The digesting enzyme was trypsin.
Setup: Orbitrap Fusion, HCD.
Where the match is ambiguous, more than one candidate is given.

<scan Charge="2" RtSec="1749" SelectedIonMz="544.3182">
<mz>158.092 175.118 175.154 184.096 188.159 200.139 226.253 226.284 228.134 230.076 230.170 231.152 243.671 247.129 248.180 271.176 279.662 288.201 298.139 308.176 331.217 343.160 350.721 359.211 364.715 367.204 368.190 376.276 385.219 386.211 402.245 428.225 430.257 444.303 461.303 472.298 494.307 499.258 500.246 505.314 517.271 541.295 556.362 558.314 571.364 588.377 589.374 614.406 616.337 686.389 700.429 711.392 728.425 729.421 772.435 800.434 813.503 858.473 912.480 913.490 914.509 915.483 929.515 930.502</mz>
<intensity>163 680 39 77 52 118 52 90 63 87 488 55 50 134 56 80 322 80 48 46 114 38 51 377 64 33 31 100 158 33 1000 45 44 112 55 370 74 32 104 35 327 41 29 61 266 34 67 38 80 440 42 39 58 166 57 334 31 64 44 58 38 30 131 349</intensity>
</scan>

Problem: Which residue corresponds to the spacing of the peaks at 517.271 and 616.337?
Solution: Measured gap 99.066 versus residue mass 99.068: a match to valine (V).

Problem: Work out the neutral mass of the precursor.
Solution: The value is 1086.622 Da, the product of (m/z − 1.00728) and 2.

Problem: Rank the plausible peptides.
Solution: {"(+229.16)-EIVN(+0.98)NIR": "98%"}

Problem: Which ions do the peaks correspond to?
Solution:
| m/z | ion |
|---|---|
| 402.25 | y3 |
| 175.12 | y1 |
| 230.17 | whole tag |
| 686.39 | b4 |
| 359.21 | b1 |
| 472.30 | b2 |
| 800.43 | b5 |
| 517.27 | y4 |
| 571.36 | b3 |
| 729.42 | y6 |
| 158.09 | y1-NH3 |
| 385.22 | y3-NH3 |
| 200.14 | int NI-CO |
| 331.22 | a1 |
| 444.30 | a2 |
| 500.25 | y4-NH3 |
| 230.08 | int N(+0.98)N |
| 271.18 | y2-NH3 |
| 288.20 | y2 |
| 616.34 | y5 |
| 228.13 | int NI |
| 772.44 | a5 |
| 343.16 | int N(+0.98)NI |
| 499.26 | y4-H2O |

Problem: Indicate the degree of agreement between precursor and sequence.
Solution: Theoretical m/z = 544.3191, thus error = -1.6 ppm.

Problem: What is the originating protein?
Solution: DNA topoisomerase 2-alpha (TOP2A, P11388), residues 871 to 877 (not unique: other genes encoding it, 1).

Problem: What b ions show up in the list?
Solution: b1, b2, b3, b4 and b5.

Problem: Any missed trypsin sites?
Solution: The peptide contains none.